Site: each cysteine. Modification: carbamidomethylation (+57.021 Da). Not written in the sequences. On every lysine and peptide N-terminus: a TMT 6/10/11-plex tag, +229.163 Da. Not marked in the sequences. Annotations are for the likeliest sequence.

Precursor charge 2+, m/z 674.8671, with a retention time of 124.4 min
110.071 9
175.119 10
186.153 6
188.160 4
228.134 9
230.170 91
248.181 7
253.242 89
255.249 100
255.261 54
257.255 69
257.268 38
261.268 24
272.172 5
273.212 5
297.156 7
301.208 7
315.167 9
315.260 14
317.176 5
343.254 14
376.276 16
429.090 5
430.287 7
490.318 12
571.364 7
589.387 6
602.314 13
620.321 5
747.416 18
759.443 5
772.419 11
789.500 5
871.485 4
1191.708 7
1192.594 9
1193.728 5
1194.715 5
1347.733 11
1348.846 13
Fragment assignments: 175.119 y1 +R; 747.416 y7; 301.208 b1 +A; 602.314 b3 +WD; 772.419 b5 +IG; 871.485 b6 +V; 273.212 a1; 230.170 cleaved tag
What it could be:
1. AWDIGVATMR | high
Calculated mass: 1347.7172 Da; Precursor mass error: +1.8 ppm; Share of listed intensity explained: 21%; Order taken from the database: W2-D3, I4-G5, A7-M9

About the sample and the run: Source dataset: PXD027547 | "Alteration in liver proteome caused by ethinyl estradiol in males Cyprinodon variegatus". The sample originates from Cyprinodon variegatus. Recorded for this sample: run type: fraction series; material: liver; sex: male; TMT mix: 5 ethinyl estradiol 100 ng/L pools and 5 solvent control (DMSO) pools; time: 7 days exposure. Cleavage enzyme: trypsin. The mass spectrometer was LTQ Orbitrap Elite.